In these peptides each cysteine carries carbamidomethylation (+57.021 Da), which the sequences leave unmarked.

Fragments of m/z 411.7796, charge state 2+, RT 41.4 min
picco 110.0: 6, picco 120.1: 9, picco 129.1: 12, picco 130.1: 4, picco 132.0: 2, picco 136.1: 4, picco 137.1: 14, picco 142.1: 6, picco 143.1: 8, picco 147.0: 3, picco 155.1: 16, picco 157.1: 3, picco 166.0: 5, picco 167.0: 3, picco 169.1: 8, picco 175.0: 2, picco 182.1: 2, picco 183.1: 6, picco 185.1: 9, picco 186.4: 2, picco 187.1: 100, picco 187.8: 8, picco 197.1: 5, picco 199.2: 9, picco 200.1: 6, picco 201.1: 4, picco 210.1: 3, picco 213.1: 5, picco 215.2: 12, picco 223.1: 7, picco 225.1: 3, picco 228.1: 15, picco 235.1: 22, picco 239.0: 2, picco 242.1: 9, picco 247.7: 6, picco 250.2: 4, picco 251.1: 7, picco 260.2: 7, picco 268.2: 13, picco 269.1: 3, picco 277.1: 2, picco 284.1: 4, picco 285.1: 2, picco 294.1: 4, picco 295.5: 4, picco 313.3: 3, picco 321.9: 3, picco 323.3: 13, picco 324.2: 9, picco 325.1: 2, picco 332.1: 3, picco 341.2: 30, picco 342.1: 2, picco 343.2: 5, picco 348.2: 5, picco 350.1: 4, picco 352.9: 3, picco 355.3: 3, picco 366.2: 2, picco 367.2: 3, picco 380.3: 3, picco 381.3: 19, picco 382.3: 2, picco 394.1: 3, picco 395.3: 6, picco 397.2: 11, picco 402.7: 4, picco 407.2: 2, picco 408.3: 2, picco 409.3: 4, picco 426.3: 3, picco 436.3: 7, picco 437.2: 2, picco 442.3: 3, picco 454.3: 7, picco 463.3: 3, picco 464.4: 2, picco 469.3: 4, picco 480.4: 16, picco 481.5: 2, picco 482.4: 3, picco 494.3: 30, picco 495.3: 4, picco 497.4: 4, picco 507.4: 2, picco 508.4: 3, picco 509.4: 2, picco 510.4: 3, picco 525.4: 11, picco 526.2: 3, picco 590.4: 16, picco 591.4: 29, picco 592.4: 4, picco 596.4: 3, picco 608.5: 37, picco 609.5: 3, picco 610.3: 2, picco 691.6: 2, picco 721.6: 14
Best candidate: TIQVILK[+8.0142] (probable); alternatively TLQVLIK[+8.0142] (outside chance)
Mass alone cannot separate the I and L versions.
Mods: a heavy SILAC label on K7; Theoretical neutral mass: 821.5466 Da; Error: -2.4 ppm; Order taken from the database: none
Peaks accounted for, taking the likeliest candidate: 137.1 y1-18, 155.1 y1, 187.1 a2, 197.1 b2-18, 215.2 b2, 250.2 y2-18, 268.2 y2, 343.2 b3, 381.3 y3, 382.3 y3 M+1, 442.3 b4, 480.4 y4, 481.5 y4 M+1, 590.4 y5-18, 591.4 y5-17, 592.4 y5-17 M+1, 608.5 y5, 609.5 y5 M+1, 721.6 y6

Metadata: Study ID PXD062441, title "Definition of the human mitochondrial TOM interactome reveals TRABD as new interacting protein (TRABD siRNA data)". Origin (species): Homo sapiens. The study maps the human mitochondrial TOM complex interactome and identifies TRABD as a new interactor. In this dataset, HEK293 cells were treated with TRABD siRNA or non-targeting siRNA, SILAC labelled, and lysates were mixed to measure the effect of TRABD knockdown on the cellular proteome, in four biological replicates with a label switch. Conditions of this sample: strain: HEK293 Flp-In T-REx; material: whole cell lysate; medium: SILAC DMEM high glucose with 10% dialyzed FBS; time: 72 h after siRNA transfection; silac mix: TRABD siRNA versus non-targeting siRNA. Cleaved with trypsin. Peptides were fragmented with HCD and the spectra were recorded on Orbitrap Ascend. Fragment m/z values are accurate only to about 0.5.